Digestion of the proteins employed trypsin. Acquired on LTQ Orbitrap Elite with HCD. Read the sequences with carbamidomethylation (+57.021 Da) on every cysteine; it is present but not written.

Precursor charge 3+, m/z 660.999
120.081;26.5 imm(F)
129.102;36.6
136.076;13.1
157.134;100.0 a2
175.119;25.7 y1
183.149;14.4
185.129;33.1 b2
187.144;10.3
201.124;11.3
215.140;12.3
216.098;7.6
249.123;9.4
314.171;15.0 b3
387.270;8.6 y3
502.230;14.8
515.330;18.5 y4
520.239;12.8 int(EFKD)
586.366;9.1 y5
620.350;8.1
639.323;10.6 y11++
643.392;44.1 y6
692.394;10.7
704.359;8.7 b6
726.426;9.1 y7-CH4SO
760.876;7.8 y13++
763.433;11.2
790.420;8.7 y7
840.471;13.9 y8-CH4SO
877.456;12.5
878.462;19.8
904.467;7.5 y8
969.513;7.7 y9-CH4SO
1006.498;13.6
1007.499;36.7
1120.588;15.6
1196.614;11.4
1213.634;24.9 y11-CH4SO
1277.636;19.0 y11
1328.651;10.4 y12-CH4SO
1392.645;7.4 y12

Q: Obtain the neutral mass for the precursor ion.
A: Multiplying (m/z − 1.00728) by 3 gives a neutral mass of 1979.975 Da.

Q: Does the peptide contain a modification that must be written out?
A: Yes. To report: oxidation on M11.

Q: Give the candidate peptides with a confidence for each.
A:
1. AIEFKDPFENM[+15.9949]GAQLVR (prob. 99%)

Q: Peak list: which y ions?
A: y1, y3, y4, y5, y6, y7, y8, y11, y12 and y13.